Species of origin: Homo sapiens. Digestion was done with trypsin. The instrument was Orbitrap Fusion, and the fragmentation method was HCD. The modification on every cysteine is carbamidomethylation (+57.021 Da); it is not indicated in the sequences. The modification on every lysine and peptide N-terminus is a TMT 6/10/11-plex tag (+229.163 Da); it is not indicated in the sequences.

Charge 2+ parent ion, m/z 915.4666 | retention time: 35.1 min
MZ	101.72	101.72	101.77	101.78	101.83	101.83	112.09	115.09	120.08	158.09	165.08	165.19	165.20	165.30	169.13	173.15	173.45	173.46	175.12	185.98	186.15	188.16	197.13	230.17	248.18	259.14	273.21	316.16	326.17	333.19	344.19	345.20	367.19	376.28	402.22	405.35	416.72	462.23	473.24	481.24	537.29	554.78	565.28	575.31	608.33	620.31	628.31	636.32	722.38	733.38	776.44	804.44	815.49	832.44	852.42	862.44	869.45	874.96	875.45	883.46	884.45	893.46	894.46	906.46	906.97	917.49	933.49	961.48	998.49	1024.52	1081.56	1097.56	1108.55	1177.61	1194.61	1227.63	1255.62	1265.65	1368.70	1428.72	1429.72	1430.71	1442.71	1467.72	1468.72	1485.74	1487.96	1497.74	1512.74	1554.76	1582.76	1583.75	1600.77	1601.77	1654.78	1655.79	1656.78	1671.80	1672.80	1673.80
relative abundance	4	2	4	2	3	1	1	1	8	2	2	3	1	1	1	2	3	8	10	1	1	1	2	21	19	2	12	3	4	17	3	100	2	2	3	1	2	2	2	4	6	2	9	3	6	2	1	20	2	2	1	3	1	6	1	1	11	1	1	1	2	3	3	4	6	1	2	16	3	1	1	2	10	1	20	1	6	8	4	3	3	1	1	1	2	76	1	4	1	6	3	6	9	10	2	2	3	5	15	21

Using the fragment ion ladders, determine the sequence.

The precursor ion at m/z 915.4666 carries charge 2+, so its neutral mass is 1828.919 Da.

y series from the C-terminal end, starting value H2O + H+ (19.018):
y1 175.12: +156.10 = R
y3 333.19: +158.07 = possibly A + S, or G + T (order not shown)
y4 462.23: +129.04 = E
y5 575.31: +113.08 = L/I
y6 722.38: +147.07 = F
y7 869.45: +147.07 = F
y8 998.49: +129.04 = E
y9 1097.56: +99.07 = V
y10 1194.61: +97.05 = P
y11 1265.65: +71.04 = A
y12 1428.72: +163.07 = Y
y13 1485.74: +57.02 = G
Taking the last y ion from MH+ leaves 344.19 = possibly D, after taking off the terminal +229.16

Starting from a proton (1.007), the b series reads from the N-terminus:
b1 345.20: +344.19 = possibly D, after taking off the terminal +229.16
b2 402.22: +57.02 = G
b3 565.28: +163.06 = Y
b4 636.32: +71.04 = A
b6 832.44: +196.12 = possibly P + V (order not shown)
b7 961.48: +129.04 = E
b8 1108.55: +147.07 = F
b9 1255.62: +147.07 = F
b10 1368.70: +113.08 = L/I
b11 1497.74: +129.04 = E
b12 1554.76: +57.02 = G
How far from the last b ion to MH+ minus water? 257.16 = possibly R + T (order not shown)

The complement of y 175.12 lies 101.05 from b 1554.76: T

These singly charged ions give only part of the sequence: (344.19 Da)GYAPVEFFLEGTR. Any L could be I.

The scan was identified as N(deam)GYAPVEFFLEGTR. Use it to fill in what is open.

The gap of 344.19 is (tmt)-N(deam), calculated 344.190.
Peptide mass: 1828.920 Da (calculated).

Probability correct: 0.99
Explained peaks: 112.09 imm R-NH3, 120.08 imm F, 158.09 y1-NH3, 169.13 int(PV-CO), 175.12 y1, 197.13 int(PV), 230.17 cleaved tag, 259.14 y2-NH3, 316.16 y3-NH3, 326.17 int(PVE), 333.19 y3, 345.20 b1, 402.22 b2, 462.23 y4, 473.24 int(PVEF), 537.29 a3, 565.28 b3, 575.31 y5, 608.33 a4, 620.31 int(PVEFF), 636.32 b4, 722.38 y6, 804.44 a6, 832.44 b6, 852.42 y7-NH3, 869.45 y7, 906.46 precursor-H2O^2, 906.97 precursor-H2O^2+i, 933.49 a7, 961.48 b7, 998.49 y8, 1097.56 y9, 1108.55 b8, 1194.61 y10, 1227.63 a9, 1255.62 b9, 1265.65 y11, 1368.70 b10, 1428.72 y12, 1429.72 y12+i, 1467.72 y13-H2O, 1468.72 y13-NH3, 1485.74 y13, 1497.74 b11, 1554.76 b12